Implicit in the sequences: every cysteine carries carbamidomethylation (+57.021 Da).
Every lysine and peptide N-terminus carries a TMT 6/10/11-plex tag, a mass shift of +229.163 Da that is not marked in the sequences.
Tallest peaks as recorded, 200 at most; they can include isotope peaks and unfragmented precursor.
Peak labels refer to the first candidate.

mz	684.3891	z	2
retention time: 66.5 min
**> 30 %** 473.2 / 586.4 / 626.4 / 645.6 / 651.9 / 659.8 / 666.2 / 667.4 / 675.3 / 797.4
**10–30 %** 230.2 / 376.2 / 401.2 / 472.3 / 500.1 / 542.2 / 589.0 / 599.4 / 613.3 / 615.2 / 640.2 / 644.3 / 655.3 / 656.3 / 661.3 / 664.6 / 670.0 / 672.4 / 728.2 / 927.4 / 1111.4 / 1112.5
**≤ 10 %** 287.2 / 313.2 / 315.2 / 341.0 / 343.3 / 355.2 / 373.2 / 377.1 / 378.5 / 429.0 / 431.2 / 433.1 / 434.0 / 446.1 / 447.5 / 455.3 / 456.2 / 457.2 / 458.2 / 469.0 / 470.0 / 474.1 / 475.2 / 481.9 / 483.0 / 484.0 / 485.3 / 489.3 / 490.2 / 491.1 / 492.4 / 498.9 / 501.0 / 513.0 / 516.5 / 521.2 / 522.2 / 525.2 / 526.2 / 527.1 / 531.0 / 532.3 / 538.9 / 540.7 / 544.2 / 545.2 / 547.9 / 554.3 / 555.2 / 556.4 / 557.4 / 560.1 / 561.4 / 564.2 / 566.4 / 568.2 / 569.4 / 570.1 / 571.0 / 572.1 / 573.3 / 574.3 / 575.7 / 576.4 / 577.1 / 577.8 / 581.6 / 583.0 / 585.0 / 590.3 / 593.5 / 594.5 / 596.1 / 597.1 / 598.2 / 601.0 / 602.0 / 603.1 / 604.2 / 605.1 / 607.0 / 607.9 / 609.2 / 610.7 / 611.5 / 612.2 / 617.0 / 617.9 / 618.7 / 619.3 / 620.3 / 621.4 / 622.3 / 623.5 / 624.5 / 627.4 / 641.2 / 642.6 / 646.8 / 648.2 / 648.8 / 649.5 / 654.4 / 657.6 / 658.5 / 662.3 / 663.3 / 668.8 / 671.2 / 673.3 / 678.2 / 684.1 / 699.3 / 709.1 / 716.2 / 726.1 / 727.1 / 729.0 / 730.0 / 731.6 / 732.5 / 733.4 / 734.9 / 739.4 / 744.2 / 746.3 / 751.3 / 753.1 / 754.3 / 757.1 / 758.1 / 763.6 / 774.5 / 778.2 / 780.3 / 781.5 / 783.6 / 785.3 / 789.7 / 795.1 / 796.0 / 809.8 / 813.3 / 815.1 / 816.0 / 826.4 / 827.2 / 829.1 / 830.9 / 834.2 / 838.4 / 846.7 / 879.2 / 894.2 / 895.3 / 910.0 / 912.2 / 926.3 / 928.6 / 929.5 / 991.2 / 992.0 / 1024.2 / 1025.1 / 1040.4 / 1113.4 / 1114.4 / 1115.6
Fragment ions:
376.2 → y1
473.2 → y2
640.2 → y3
343.3 → b1
457.2 → b2
544.2 → b3
615.2 → b4
728.2 → b5
542.2 → y3-H3PO4
655.3 → y4-H3PO4
813.3 → y6-H3PO4
927.4 → y7-H3PO4
526.2 → b3-H2O
797.4 → b6-H3PO4
315.2 → a1
429.0 → a2
675.3 → precursor-H2O++
458.2 → b2 isotope
474.1 → y2 isotope
545.2 → b3 isotope
641.2 → y3 isotope
928.6 → y7-H3PO4 isotope
Likeliest peptide: LNSALS[Phospho]PK
Estimated confidence: 99%
Chemical formula: C52[13C]8H105N12[15N]2O19P | Calculated mass: 1366.7627 Da | Error: +0.7 ppm | Backbone bonds with an ion: 7 of 7 | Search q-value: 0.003 | Protein: Msx2-interacting protein (Spen, Q62504) | Species: Mus musculus

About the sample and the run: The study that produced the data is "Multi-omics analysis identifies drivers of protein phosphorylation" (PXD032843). The sample material stems from Mus musculus. The sample: strain: Collaborative Cross strains (mixed in multiplex); material: liver; treatment: fasted 6 hours; extract: Fe-NTA phosphopeptide enrichment; multiplexed samples: male and female mice of 58 Collaborative Cross strains plus pooled reference. Digestion was done with trypsin. These are CID spectra. Fragment masses are of low resolution, good to about 0.5 m/z.